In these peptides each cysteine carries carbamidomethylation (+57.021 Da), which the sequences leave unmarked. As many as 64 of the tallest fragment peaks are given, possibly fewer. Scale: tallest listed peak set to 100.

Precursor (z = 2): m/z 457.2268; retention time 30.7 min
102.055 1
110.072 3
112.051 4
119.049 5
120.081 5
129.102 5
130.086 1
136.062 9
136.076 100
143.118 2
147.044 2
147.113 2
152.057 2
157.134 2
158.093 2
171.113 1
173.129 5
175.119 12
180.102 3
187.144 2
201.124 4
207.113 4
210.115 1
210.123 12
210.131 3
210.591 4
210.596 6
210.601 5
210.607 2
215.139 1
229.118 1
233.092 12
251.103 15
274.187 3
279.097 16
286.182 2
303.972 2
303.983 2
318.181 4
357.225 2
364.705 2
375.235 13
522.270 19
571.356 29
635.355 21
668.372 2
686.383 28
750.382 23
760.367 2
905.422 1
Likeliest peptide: YDIM[+15.9949]TVR - 99%
Elemental formula: C39H64N10O13S
Matched intensity: 73%
Backbone bonds with an ion: 6 of 6
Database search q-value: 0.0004
From protein: Isoform B1e16 of Troponin T, fast skeletal muscle (Tnnt3, Q9QZ47-7)
Taxon: Mus musculus
Measured neutral mass: 912.439 Da
Matched peaks: y1 +R = 175.119; y2 +V = 274.187; y3 +T = 375.235; y4 +M[+15.9949] = 522.270; y5 +I = 635.355; y5^2 = 318.181; y6 +D = 750.382; b2 +YD = 279.097; y1-17 = 158.093; y3-18 = 357.225; y5-64 = 571.356; y5-64^2 = 286.182; y6-64 = 686.383; a2 = 251.103; internal-TV-28 = 173.129; internal-TV = 201.124; internal-DI = 229.118; imm Y = 136.076

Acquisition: The sample was sourced from Mus musculus. Sample conditions: material: brain hemisphere dissociated cells; genotype: wild type (R6/2 littermate); treatment: not cross-linked; extract: oligo(dT) pull-down of RNA-bound peptides; method: Q Exactive HF, C18 nanoLC, DDA. Digest: trypsin. The fragmentation method was HCD.